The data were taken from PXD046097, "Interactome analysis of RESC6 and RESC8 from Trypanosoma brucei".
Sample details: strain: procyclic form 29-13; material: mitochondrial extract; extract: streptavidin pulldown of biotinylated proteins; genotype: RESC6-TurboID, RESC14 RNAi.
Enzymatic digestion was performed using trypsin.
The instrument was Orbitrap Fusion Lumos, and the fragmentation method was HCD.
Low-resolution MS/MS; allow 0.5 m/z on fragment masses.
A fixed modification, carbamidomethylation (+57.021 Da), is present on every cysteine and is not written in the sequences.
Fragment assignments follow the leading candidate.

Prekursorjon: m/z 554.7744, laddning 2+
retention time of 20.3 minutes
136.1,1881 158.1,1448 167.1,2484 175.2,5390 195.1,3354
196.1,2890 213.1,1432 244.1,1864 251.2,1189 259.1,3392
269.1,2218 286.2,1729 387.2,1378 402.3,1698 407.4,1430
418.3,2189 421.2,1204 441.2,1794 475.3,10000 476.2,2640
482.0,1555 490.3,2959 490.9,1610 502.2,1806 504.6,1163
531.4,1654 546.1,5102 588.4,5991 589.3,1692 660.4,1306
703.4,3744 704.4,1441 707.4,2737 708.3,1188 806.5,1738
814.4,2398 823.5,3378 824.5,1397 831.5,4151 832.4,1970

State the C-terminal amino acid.
Arginine, symbol R.

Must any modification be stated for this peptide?
Nope.

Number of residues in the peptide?
Peptide length = 8 residues.

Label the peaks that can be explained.
136.1 (immonium Y), 158.1 (y1-NH3), 175.2 (y1), 269.1 (b2-NH3), 286.2 (b2), 402.3 (y3), 421.2 (a3), 490.3 (y7 2+), 531.4 (y4), 546.1 (precursor-H2O 2+), 660.4 (y5), 707.4 (b5), 708.3 (b5 iso1), 806.5 (b6), 823.5 (y6), 824.5 (y6 iso1)

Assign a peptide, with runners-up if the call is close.
- ERYEEVQR 99%

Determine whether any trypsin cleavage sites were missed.
Count: 1. Location: after R2.

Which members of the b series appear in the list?
b2, b5 and b6.